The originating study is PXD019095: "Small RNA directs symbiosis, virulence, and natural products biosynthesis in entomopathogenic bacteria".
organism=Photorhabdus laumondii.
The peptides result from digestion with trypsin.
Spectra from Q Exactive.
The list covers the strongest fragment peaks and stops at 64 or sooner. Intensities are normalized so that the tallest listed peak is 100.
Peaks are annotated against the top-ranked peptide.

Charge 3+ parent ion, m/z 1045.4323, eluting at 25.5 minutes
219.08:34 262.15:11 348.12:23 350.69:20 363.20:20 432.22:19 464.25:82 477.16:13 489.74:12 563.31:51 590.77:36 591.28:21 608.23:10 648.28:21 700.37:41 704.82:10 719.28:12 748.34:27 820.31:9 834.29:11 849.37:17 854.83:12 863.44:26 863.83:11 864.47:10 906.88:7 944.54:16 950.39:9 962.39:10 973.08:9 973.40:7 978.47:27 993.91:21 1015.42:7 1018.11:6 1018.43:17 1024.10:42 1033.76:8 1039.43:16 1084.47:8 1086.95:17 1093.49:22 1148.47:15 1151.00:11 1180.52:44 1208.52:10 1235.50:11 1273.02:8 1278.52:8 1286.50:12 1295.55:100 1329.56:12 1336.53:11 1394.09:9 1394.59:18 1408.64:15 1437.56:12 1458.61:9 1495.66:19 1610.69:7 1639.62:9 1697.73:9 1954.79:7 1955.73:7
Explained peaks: 262.15 is y2 +SR; 363.20 is y3 +T; 464.25 is y4 +T; 563.31 is y5 +V; 700.37 is y6 +H; 350.69 is y6^2; 863.44 is y7 +Y; 432.22 is y7^2; 978.47 is y8 +D; 489.74 is y8^2; 1093.49 is y9 +D; 1180.52 is y10 +S; 590.77 is y10^2; 1295.55 is y11 +D; 648.28 is y11^2; 1408.64 is y12 +I; 704.82 is y12^2; 1495.66 is y13 +S; 748.34 is y13^2; 1610.69 is y14 +D; 1697.73 is y15 +S; 849.37 is y15^2; 906.88 is y16^2 +D; 950.39 is y17^2 +S; 993.91 is y18^2 +S; 1086.95 is y19^2 +W; 1151.00 is y20^2 +K; 1208.52 is y21^2 +D; 1329.56 is y23^2 +NQ; 1394.09 is y24^2 +E; 1458.61 is y25^2 +E; 219.08 is b2 +M(ox)A; 348.12 is b3 +E; 477.16 is b4 +E; 834.29 is b7 +NQD; 962.39 is b8 +K; 1148.47 is b9 +W; 1235.50 is b10 +S; 1437.56 is b12 +SD; 1639.62 is b14 +SD; 820.31 is b14^2; 863.83 is b15^2 +S; 1278.52 is y11-NH3; 1084.47 is b9-CH4SO; 854.83 is b15-H2O^2; 1024.10 is parent-CH4SO^3; 1039.43 is parent-H2O^3; 591.28 is y10^2 M+1; 1394.59 is y24^2 M+1
Sequence: M(ox)AEENQDKWSSDSDSIDSDDYHVTTSR (prob. 99%)
PTMs: oxidation on M1
Formula: C126H188N36O56S
Calculated mass: 3133.2691 Da
Backbone bonds with an ion: 23 of 26
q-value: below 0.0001
Source protein: Translation initiation factor IF-2 (infB, Q7MYY7)
Species: Photorhabdus laumondii